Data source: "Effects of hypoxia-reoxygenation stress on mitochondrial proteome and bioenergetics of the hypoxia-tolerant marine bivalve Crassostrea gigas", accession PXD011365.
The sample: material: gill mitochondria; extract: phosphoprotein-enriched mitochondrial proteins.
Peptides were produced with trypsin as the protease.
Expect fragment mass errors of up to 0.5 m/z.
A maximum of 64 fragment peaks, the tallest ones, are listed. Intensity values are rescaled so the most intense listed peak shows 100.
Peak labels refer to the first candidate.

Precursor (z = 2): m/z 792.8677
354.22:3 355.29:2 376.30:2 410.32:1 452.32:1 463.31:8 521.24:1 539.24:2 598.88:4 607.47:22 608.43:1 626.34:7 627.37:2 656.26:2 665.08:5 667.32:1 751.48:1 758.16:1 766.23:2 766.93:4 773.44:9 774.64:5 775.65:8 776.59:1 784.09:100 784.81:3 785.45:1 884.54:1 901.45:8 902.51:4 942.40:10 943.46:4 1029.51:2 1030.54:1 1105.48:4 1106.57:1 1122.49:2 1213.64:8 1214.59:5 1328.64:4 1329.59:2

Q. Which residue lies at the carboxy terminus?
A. Lysine (K).

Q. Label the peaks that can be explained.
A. 463.31 y4, 626.34 y5, 773.44 y6, 901.45 y7, 1213.64 y10, 607.47 y10++, 1328.64 y11, 665.08 y11++, 1122.49 b9, 354.22 b3-H2O, 539.24 b5-NH3, 942.40 b8-NH3, 1105.48 b9-NH3, 784.09 precursor-H2O++, 627.37 y5 M+1, 774.64 y6 M+1, 902.51 y7 M+1, 943.46 b8-NH3 M+1, 1106.57 b9-NH3 M+1, 1214.59 y10 M+1, 1329.59 y11 M+1

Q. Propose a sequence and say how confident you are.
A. QQDPSQQFYSTQK, firm, 99%

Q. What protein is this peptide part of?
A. Endoplasmin (CGI_10025730, K1QX26), residues 958 to 970 (not unique: other genes encoding it, 2).

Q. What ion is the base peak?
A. The ion precursor-H2O++ gives the peak at m/z 784.09; it corresponds to the whole peptide after loss of water.

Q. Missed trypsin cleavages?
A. There are none.

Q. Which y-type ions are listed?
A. y4, y5, y6, y7, y10 and y11.